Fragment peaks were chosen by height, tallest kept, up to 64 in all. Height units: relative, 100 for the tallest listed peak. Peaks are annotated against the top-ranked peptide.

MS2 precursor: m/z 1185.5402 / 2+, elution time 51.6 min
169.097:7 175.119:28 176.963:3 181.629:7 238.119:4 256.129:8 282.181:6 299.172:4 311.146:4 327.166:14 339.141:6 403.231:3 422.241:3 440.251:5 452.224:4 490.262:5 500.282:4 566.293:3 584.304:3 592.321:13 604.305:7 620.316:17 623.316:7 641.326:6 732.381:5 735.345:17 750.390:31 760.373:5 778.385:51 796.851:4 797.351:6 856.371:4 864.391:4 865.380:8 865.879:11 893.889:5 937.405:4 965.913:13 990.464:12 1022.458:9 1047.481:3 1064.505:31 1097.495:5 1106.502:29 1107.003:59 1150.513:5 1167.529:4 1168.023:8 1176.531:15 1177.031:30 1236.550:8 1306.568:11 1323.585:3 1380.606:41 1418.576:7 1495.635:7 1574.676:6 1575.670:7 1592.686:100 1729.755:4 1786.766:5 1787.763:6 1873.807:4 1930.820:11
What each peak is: 175.119 [y1], 403.231 [y3], 490.262 [y4], 604.305 [y5], 735.345 [y6], 864.391 [y7], 1064.505 [y9], 1236.550 [y11], 1323.585 [y12], 1380.606 [y13], 1495.635 [y14], 1592.686 [y15], 796.851 [y15^2+], 1729.755 [y16], 865.380 [y16^2+], 1786.766 [y17], 893.889 [y17^2+], 1873.807 [y18], 937.405 [y18^2+], 1930.820 [y19], 965.913 [y19^2+], 1022.458 [y20^2+], 1106.502 [y22^2+], 256.129 [b3], 327.166 [b4], 440.251 [b5], 584.304 [b7], 641.326 [b8], 778.385 [b9], 990.464 [b11], 1047.481 [b12], 1306.568 [b15], 1574.676 [y15-H2O], 1575.670 [y15-NH3], 856.371 [y16-H2O^2+], 1097.495 [y22-H2O^2+], 238.119 [b3-H2O], 422.241 [b5-H2O], 566.293 [b7-H2O], 623.316 [b8-H2O], 760.373 [b9-H2O], 299.172 [a4], 750.390 [a9], 1176.531 [parent-H2O^2+], 1177.031 [parent-NH3^2+], 169.097 [int PA], 282.181 [int PAL], 339.141 [int GSGH], 797.351 [y15^2+ 13C], 865.879 [y16^2+ 13C], 1107.003 [y22^2+ 13C], 1787.763 [y17 13C]
Ranked matches:
  ASPALGSGHPDGSGDSLEMNSLDR (confidence 0.99)
PTMs: none | Matched intensity: 90% | Cleavages seen: 19 of 23 | Observed mass: 2369.066 Da

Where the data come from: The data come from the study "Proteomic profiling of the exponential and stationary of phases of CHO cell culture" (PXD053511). The sample derives from Cricetulus griseus. Recorded for this sample: strain: CHO-K1GS (non-antibody producing); material: cell pellet; medium: CD FortiCHO with 4 mM L-glutamine; treatment: cycloheximide before harvest; dose: 100 µg/ml for 5 min; time: 96 h (exponential phase). The enzyme used for digestion was trypsin. The measurements used Orbitrap Eclipse as the mass spectrometer and HCD for fragmentation.